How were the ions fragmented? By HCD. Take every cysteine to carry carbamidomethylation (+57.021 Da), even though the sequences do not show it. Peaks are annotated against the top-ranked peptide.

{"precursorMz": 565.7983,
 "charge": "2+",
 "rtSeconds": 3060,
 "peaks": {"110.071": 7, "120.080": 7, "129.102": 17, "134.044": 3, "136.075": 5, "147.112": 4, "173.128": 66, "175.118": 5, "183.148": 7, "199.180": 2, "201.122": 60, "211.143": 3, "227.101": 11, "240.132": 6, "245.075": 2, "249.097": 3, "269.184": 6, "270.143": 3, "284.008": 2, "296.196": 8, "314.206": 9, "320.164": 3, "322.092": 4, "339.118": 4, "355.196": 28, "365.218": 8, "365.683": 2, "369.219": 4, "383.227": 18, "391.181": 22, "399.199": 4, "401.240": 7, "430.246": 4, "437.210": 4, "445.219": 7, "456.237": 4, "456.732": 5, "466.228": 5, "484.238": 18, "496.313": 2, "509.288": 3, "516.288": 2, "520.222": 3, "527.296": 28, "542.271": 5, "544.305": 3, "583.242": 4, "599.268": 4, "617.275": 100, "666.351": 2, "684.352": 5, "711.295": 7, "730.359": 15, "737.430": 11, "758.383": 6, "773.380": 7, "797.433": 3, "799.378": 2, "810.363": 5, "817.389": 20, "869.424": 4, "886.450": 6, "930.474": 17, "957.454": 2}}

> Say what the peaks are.
y1 +D = 134.044; y3 +KE = 391.181; y4 +E = 520.222; y5 +P = 617.275; y6 +L = 730.359; y6²⁺ = 365.683; y7 +S = 817.389; y8 +L = 930.474; b2 +SL = 201.122; b3 +L = 314.206; b4 +S = 401.240; y2-H2O = 245.075; y5-H2O = 599.268; y7-H2O = 799.378; y8-H2O²⁺ = 456.732; b3-H2O = 296.196; b4-H2O = 383.227; b5-H2O = 496.313; a2 = 173.128; internal-LP-CO = 183.148; internal-LP = 211.143; internal-PE = 227.101; internal-PEK = 355.196; internal-PEKE = 484.238

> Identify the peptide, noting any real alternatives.
SLLSLPEKED
Estimated probability: 0.99
Runners-up: none found

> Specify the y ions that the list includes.
y1, y3, y4, y5, y6, y7 and y8.

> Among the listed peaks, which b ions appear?
b2, b3 and b4.

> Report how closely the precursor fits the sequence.
The error is -4.1 ppm relative to the theoretical m/z of 565.8006.

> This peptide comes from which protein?
Cell division cycle and apoptosis regulator protein 1 (CCAR1, Q8IX12), residues 789 to 798.